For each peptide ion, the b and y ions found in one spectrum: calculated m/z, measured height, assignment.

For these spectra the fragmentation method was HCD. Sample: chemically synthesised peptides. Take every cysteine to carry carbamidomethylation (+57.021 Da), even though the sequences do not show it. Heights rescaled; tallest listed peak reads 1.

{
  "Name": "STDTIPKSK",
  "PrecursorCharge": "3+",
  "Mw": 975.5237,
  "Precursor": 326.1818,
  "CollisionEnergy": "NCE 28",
  "peak_mz": [147.113,189.087,230.150,234.145,286.692,304.114,362.240,394.729,405.162,445.253,459.293,572.377,673.424,788.451],
  "I": [0.05,0.24,0.09,0.20,0.01,0.02,0.08,0.03,0.04,0.02,1.00,0.12,0.08,0.05],
  "assignment": ["y1","b2","y4²⁺","y2","y5²⁺","b3","y3","y7²⁺","b4","y8²⁺","y4","y5","y6","y7"]
}

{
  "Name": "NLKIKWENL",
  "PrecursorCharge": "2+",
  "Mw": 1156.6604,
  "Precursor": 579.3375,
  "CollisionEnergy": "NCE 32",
  "peak_mz": [132.102,228.134,246.145,356.229,456.769,465.774,469.313,561.267,689.362,802.446,912.530,930.541],
  "I": [0.31,0.32,0.24,0.08,0.11,0.13,0.25,0.14,0.46,0.52,0.19,1.00],
  "assignment": ["y1","b2","y2","b3","b7²⁺","y7²⁺","b4","y4","y5","y6","b7","y7"]
}

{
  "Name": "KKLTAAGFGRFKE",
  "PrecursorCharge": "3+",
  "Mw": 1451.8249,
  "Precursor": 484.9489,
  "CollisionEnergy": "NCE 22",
  "peak_mz": [129.102,598.825,653.393,662.872],
  "I": [0.40,0.60,0.20,1.00],
  "assignment": ["b2²⁺","y11²⁺","b12²⁺","y12²⁺"]
}

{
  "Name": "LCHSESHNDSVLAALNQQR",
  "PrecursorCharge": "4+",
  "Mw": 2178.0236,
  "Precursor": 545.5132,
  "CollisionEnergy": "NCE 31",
  "peak_mz": [175.119,273.143,274.122,303.178,329.685,365.204,411.181,431.236,483.198,540.712,545.279,584.228,633.762,658.363,690.304,725.823,729.400,761.341,800.437,1266.517],
  "I": [0.06,0.03,0.03,0.07,0.04,0.01,0.01,0.12,0.01,0.08,1.00,0.30,0.41,0.22,0.37,0.38,0.12,0.12,0.09,0.01],
  "assignment": ["y1","y4²⁺","b2","y2","y5²⁺","y6²⁺","b3","y3","b8²⁺","b9²⁺","y4","b10²⁺","b11²⁺","y5","b12²⁺","b13²⁺","y6","b14²⁺","y7","b11"]
}

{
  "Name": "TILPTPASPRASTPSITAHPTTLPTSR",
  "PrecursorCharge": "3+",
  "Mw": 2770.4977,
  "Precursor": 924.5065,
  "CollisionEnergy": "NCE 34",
  "peak_mz": [175.119,215.139,262.151,328.223,436.745,460.251,505.275,540.793,573.336,674.383,739.404,739.902,775.431,872.484,950.518,996.037,1009.543,1080.580,1123.598,1174.122,1181.627,1222.648,1279.190,1293.716,1478.796,1762.970],
  "I": [0.10,0.58,0.02,0.06,0.03,0.13,0.05,0.02,0.05,0.10,0.02,0.02,0.09,1.00,0.03,0.03,0.14,0.07,0.20,0.05,0.05,0.59,0.09,0.02,0.04,0.05],
  "assignment": ["y1","b2","y2","b3","y8²⁺","y4","y9²⁺","y10²⁺","y5","y6","b15²⁺","y14²⁺","y7","y8","b19²⁺","y19²⁺","y9","y10","y22²⁺","y23²⁺","y11","y24²⁺","y25²⁺","b13","y14","b18"]
}

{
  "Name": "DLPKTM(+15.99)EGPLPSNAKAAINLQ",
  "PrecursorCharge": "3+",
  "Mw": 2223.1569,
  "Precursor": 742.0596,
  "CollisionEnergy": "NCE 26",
  "peak_mz": [147.076,229.118,260.160,326.171,374.203,416.199,444.710,487.287,493.237,549.779,555.314,563.814,598.305,629.362,668.883,702.349,734.361,757.457,798.409,828.494,831.392,833.927,869.446,888.413,925.988,942.537,983.009,998.530,1029.569,1039.551,1098.550,1126.621],
  "I": [1.00,0.24,0.41,0.02,0.10,0.02,0.21,0.04,0.19,0.07,0.21,0.38,0.02,0.02,0.02,0.03,0.03,0.03,0.01,0.04,0.05,0.03,0.21,0.33,0.25,0.06,0.39,0.14,0.06,0.17,0.34,0.45],
  "assignment": ["y1","b2","y2","b3","y3","b7²⁺","b8²⁺","y4","b9²⁺","b10²⁺","b5","y11²⁺","b11²⁺","y6","y13²⁺","b6","b14²⁺","y7","b15²⁺","y8","b7","b16²⁺","b17²⁺","b8","b18²⁺","y9","b19²⁺","y19²⁺","y10","b20²⁺","b10","y11"]
}

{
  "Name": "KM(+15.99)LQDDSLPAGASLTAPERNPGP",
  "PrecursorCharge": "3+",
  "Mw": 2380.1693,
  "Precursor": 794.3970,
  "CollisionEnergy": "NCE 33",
  "peak_mz": [116.071,173.092,270.145,276.138,383.696,384.188,419.214,517.280,522.755,540.289,586.784,622.303,632.307,665.819,669.331,722.361,747.334,766.384,772.885,834.366,837.421,938.469,947.450,1051.553,1056.523,1115.540,1138.585,1172.562,1243.599,1330.631],
  "I": [0.10,0.06,0.14,0.02,0.17,0.11,0.02,0.03,0.06,0.06,0.07,0.04,0.04,0.02,0.10,0.02,0.03,1.00,0.03,0.05,0.28,0.39,0.41,0.08,0.02,0.04,0.06,0.02,0.02,0.02],
  "assignment": ["y1","y2","y3","b2","y7²⁺","y4","y8²⁺","b4","b9²⁺","y5","b11²⁺","b12²⁺","b5","b13²⁺","y6","b14²⁺","b6","y7","b15²⁺","b7","y8","y9","b8","y10","b20²⁺","b10","y11","b11","b12","b13"]
}

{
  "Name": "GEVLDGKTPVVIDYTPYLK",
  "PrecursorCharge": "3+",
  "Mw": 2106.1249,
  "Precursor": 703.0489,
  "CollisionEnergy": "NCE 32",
  "peak_mz": [147.113,187.071,260.197,286.140,399.224,423.260,449.237,506.771,514.251,520.313,621.361,654.366,699.367,784.424,797.448,800.415,854.961,897.468,899.451,911.503,996.536,1012.535,1095.604,1111.603,1210.672,1307.725,1323.715,1408.772],
  "I": [0.12,0.58,0.17,0.49,0.06,0.05,0.12,0.02,0.05,0.99,0.23,0.02,0.09,0.49,0.03,0.34,0.02,0.02,1.00,0.07,0.41,0.53,0.28,0.25,0.05,0.31,0.02,0.05],
  "assignment": ["y1","b2","y2","b3","b4","y3","b9²⁺","y8²⁺","b5","y4","y5","y11²⁺","b7","y6","y14²⁺","b8","y15²⁺","b9","y7","y16²⁺","b10","y8","b11","y9","y10","y11","b13","y12"]
}

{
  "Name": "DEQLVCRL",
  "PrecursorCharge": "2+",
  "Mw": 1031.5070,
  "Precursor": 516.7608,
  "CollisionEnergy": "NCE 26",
  "peak_mz": [132.102,245.077,274.155,288.203,373.135,394.726,448.234,451.213,459.247,486.219,547.302,585.288,660.386,788.445,917.487],
  "I": [0.12,0.35,0.04,0.14,0.50,0.19,0.74,0.04,0.02,0.24,1.00,0.09,0.78,0.51,0.02],
  "assignment": ["y1","b2","y4²⁺","y2","b3","y6²⁺","y3","b7²⁺","y7²⁺","b4","y4","b5","y5","y6","y7"]
}

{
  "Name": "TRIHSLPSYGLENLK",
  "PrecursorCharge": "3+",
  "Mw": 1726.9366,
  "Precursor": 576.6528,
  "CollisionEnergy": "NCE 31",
  "peak_mz": [147.113,254.653,258.156,260.197,298.169,354.711,371.240,374.240,403.238,418.729,446.754,503.282,508.299,510.772,528.285,556.796,595.331,613.338,616.366,673.388,677.859,708.415,734.881,836.451,892.500,923.483,1020.536,1055.563,1112.585,1220.652],
  "I": [0.10,0.21,0.03,0.03,0.70,0.23,0.03,0.10,0.04,0.02,0.10,0.11,0.18,0.87,0.02,0.06,0.42,0.02,0.07,0.44,0.03,1.00,0.02,0.38,0.05,0.45,0.72,0.03,0.01,0.01],
  "assignment": ["y1","b4²⁺","b2","y2","b5²⁺","b6²⁺","b3","y3","b7²⁺","y7²⁺","b8²⁺","y4","b4","y9²⁺","b9²⁺","b10²⁺","b5","b11²⁺","y5","y6","b12²⁺","b6","b13²⁺","y7","b8","y8","y9","b9","b10","y11"]
}

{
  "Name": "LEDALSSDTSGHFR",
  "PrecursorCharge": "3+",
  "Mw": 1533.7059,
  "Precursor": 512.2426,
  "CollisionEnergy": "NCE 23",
  "peak_mz": [175.119,243.134,322.187,352.677,358.161,410.191,429.198,453.707,459.246,497.223,516.268,542.282,553.765,589.283,603.300,646.797,704.347,711.318,819.374,906.406,993.438],
  "I": [0.01,0.42,0.03,0.03,0.10,0.02,0.07,0.07,0.01,0.34,0.03,0.02,0.27,0.16,0.04,1.00,0.04,0.24,0.03,0.05,0.09],
  "assignment": ["y1","b2","y2","y6²⁺","b3","y7²⁺","b4","y8²⁺","y3","y9²⁺","y4","b5","y10²⁺","y11²⁺","y5","y12²⁺","y6","y13²⁺","y7","y8","y9"]
}

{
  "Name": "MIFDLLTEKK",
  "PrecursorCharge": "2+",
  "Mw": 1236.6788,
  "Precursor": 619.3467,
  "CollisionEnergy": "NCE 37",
  "peak_mz": [147.113,245.132,275.208,366.237,392.200,404.250,497.284,505.298,507.227,553.826,618.382,620.311,731.466,846.493,993.562,1106.646],
  "I": [0.17,0.55,0.46,0.02,0.03,0.18,0.06,0.50,0.09,0.02,0.33,0.02,0.48,0.45,1.00,0.12],
  "assignment": ["y1","b2","y2","y6²⁺","b3","y3","y8²⁺","y4","b4","y9²⁺","y5","b5","y6","y7","y8","y9"]
}